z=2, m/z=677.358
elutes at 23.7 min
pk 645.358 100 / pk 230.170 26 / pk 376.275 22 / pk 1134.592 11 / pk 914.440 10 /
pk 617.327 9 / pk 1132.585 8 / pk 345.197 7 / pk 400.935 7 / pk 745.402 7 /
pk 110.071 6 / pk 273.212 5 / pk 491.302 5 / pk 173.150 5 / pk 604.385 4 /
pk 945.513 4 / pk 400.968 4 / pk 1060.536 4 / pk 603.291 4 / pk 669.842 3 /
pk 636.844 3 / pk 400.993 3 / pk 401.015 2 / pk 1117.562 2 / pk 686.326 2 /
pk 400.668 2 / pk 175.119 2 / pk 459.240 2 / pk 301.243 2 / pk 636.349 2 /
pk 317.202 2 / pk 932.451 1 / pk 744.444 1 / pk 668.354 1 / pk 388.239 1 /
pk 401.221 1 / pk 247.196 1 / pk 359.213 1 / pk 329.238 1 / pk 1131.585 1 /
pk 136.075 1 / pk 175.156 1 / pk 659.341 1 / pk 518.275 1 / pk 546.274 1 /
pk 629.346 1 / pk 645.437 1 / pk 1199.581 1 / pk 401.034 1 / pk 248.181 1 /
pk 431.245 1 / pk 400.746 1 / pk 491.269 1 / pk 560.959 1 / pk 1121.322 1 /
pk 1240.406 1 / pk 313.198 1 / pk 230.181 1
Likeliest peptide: [+229.1629]-DNSGM[+15.9949]IDK[+229.1629] (very strong)
Calculated mass: 1352.7012 Da; Share of listed intensity explained: 63%; Backbone bonds with an ion: 7 of 7; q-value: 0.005; Precursor neutral mass: 1352.701 Da
Marked peaks: 376.275 y1 | 491.302 y2 | 604.385 y3 | 345.197 b1 | 459.240 b2 | 546.274 b3 | 603.291 b4 | 744.444 y5-CH4SO | 945.513 y7-CH4SO | 686.326 b5-CH4SO | 914.440 b7-CH4SO | 317.202 a1 | 431.245 a2 | 518.275 a3 | 645.358 prec-CH4SO²⁺ | 668.354 prec-H2O²⁺ | 230.170 intact tag

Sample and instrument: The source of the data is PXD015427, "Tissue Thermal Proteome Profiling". Species sampled: Rattus norvegicus. Protease used: trypsin. Mass spectrometer: Q Exactive. Fragmentation method: HCD.